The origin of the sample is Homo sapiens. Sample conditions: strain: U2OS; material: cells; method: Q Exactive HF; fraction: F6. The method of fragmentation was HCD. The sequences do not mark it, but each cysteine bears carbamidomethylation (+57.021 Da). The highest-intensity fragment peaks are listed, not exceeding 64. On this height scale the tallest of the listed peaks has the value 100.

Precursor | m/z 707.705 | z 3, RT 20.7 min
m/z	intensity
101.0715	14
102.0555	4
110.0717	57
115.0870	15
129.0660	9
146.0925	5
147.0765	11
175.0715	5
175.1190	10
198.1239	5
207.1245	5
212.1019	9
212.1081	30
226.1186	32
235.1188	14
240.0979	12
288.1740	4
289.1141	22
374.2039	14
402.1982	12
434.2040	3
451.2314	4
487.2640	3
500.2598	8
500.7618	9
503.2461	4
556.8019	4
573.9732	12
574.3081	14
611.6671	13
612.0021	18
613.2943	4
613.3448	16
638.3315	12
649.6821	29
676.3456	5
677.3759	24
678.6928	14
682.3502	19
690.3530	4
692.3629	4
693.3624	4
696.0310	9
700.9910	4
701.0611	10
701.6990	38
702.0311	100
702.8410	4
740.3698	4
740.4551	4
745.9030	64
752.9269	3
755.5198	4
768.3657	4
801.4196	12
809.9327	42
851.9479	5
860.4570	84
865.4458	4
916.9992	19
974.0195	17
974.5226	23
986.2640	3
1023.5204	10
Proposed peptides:
1. SSNLTQHQLLHTGERPFR (high)
Matched intensity: 71%; Bonds covered: 12 of 17; Measured neutral mass: 2120.093 Da; Residues whose order the peaks leave open: H11-E14, R15-F17
Identified fragments: 702.0311 = parent-NH3+++ | 860.4570 = y14++ | 745.9030 = y12++ | 110.0717 = imm. H | 809.9327 = y13++ | 701.6990 = parent-H2O+++ | 649.6821 = y16+++ | 677.3759 = y11++ | 974.5226 = y16++ M+1 | 289.1141 = b3 | 916.9992 = y15++ | 612.0021 = y15+++ M+1 | 974.0195 = y16++ | 613.3448 = y10++ | 678.6928 = y17+++ | 101.0715 = imm. Q | 374.2039 = a4 | 611.6671 = y15+++ | 801.4196 = y13-NH3++ | 402.1982 = b4 | 147.0765 = a2 | 175.1190 = y1 | 500.7618 = y8++ M+1 | 500.2598 = y8++ | 175.0715 = b2 | 503.2461 = b5 | 613.2943 = b6-H2O | 556.8019 = y9++ | 768.3657 = b7 | 102.0555 = imm. E | 740.3698 = a7 | 288.1740 = y4++